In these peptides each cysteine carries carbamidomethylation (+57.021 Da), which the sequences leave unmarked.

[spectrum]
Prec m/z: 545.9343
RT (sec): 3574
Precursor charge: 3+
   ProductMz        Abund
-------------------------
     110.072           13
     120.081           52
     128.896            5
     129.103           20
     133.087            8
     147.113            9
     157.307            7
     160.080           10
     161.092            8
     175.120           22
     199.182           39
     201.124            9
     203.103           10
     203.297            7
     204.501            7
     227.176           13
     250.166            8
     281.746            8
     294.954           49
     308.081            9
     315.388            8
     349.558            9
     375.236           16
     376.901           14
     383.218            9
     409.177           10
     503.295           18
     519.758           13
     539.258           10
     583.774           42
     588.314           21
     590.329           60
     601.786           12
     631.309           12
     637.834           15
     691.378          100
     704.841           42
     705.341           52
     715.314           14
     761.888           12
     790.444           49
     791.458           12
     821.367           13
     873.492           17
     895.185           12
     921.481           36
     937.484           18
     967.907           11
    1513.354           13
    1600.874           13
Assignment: MTESHLM[+15.9949]VTSQSLR
Posterior probability: 60%
Alternative assignments: M[+15.9949]TESHLMVTSQSLR, probability 40%
These differ only in where the modification sits.
Protein: DCC-interacting protein 13-beta (APPL2, Q8NEU8) | Protein positions: 532-545 | Protein's organism: Homo sapiens | Neutral mass: 1634.781 Da
Peak annotations under the best match:
ion	m/z
imm. H	110.072
y1	175.120
y3	375.236
y4	503.295
y5	590.329
y11(2+)	637.834
y6	691.378
y7	790.444
y8	937.484

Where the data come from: Biological source: Homo sapiens. Digestion of the proteins employed trypsin. Fragmentation was done with HCD.